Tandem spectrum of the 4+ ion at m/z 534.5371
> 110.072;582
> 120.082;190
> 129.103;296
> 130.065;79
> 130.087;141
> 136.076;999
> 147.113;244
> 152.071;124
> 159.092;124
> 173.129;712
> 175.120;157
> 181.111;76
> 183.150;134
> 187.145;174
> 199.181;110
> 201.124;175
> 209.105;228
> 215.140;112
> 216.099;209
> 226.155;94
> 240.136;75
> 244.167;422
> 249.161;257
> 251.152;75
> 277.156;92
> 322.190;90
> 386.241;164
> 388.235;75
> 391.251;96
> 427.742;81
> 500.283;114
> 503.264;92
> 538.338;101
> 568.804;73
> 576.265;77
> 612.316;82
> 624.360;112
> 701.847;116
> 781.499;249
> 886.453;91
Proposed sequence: YLAHWLSM[+15.9949]AQHPAAK[+57.0215]LPK
P(correct): 20%
Close rivals: YLAHW[+15.9949]LSMAQHPAAK[+57.0215]LPK - 5%
Precursor neutral mass: 2134.119 Da
Marked peaks (first sequence):
> 110.072;582 <imm. H>
> 120.082;190 <unassigned>
> 129.103;296 <y1-18>
> 130.065;79 <unassigned>
> 130.087;141 <y1-17>
> 136.076;999 <imm. Y>
> 147.113;244 <y1>
> 152.071;124 <unassigned>
> 159.092;124 <imm. W>
> 173.129;712 <internal LS-28>
> 175.120;157 <unassigned>
> 181.111;76 <internal AH-28>
> 183.150;134 <unassigned>
> 187.145;174 <unassigned>
> 199.181;110 <unassigned>
> 201.124;175 <internal LS>
> 209.105;228 <internal AH>
> 215.140;112 <unassigned>
> 216.099;209 <unassigned>
> 226.155;94 <y2-18>
> 240.136;75 <internal PAA>
> 244.167;422 <y2>
> 249.161;257 <a2>
> 251.152;75 <unassigned>
> 277.156;92 <b2>
> 322.190;90 <internal LAH>
> 386.241;164 <unassigned>
> 388.235;75 <unassigned>
> 391.251;96 <y7^2>
> 427.742;81 <unassigned>
> 500.283;114 <unassigned>
> 503.264;92 <unassigned>
> 538.338;101 <internal PAAK[+57.0215]L>
> 568.804;73 <unassigned>
> 576.265;77 <unassigned>
> 612.316;82 <unassigned>
> 624.360;112 <unassigned>
> 701.847;116 <unassigned>
> 781.499;249 <y7>
> 886.453;91 <unassigned>

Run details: The sample was prepared from Homo sapiens. The digest was prepared with trypsin. Setup: Q Exactive, HCD.